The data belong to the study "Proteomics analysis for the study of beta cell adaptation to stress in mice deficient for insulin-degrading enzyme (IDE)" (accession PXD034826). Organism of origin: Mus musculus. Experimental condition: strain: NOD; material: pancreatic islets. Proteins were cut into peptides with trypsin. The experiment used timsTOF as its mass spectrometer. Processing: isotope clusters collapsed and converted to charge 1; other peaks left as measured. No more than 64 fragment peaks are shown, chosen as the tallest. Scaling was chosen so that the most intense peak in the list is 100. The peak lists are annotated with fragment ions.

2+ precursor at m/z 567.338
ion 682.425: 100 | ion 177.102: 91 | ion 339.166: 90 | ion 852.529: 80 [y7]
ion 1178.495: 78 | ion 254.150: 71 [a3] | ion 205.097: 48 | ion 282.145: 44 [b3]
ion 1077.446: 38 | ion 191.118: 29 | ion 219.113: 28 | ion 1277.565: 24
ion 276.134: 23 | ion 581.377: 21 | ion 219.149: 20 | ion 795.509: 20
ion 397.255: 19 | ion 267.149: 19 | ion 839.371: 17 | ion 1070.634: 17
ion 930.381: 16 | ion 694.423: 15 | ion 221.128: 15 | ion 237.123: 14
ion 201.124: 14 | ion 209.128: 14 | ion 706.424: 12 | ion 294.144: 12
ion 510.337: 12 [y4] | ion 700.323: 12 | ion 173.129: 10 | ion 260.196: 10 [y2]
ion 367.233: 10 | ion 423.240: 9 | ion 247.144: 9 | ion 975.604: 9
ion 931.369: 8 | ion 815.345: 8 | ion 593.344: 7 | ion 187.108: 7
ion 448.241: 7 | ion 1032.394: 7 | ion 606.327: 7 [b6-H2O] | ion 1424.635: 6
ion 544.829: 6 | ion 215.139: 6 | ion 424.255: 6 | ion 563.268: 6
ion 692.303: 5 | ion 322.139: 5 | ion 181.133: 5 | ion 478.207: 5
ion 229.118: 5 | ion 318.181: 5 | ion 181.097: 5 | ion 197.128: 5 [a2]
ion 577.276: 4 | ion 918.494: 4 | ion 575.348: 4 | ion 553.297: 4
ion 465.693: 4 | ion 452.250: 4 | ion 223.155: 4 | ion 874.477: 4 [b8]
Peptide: [-17.0265]-QLGDVKHLLK
Confidence: highly likely, 85%
Also possible: none in contention
Calculated monoisotopic mass: 1132.6604 Da; Intensity explained: 19%; Protein match: Serine/threonine-protein kinase SMG1 (Smg1, Q8BKX6); Position in protein: 3418-3427; Protein's organism: Mus musculus; Residues whose order the peaks leave open: Q1-G3, D4-K6, H7-L8, L9-K10